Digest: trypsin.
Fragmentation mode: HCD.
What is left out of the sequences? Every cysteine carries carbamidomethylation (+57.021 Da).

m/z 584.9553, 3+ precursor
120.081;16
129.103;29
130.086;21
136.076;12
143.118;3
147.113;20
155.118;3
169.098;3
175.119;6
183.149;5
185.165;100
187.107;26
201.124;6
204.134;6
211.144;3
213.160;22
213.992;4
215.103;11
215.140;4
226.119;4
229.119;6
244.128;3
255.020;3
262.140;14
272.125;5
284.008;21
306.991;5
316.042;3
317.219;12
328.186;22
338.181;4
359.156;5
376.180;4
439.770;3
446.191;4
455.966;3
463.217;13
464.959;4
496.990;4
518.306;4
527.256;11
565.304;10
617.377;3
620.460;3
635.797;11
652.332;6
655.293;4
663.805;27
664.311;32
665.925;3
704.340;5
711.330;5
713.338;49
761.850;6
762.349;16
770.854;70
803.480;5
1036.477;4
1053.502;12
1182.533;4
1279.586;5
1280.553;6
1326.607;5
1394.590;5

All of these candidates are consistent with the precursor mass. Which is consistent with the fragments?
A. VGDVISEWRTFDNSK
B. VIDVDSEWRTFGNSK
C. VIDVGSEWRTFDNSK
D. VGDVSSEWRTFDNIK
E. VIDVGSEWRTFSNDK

E fits best. Matches (b and y ions) = 7 for A, 7 for B, 12 for C, 2 for D and 14 for E.

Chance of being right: 99%
Matched peaks: F immonium 120.081 | y1-H2O 129.103 | y1-NH3 130.086 | y1 147.113 | a2 185.165 | internal DV-CO 187.107 | internal ID-CO 201.124 | b2 213.160 | internal DV 215.103 | internal ID 229.119 | y2-H2O 244.128 | y2 262.140 | internal DVG 272.125 | b3 328.186 | y3-NH3 359.156 | y3 376.180 | y4-NH3 446.191 | y4 463.217 | y8(2+) 527.256 | y11-NH3(2+) 655.293 | y11(2+) 663.805 | y11(2+) isotope 664.311 | y12-H2O(2+) 704.340 | y6 711.330 | y12(2+) 713.338 | y13-H2O(2+) 761.850 | y13-NH3(2+) 762.349 | y13(2+) 770.854 | y8-NH3 1036.477 | y8 1053.502 | y9 1182.533 | y11 1326.607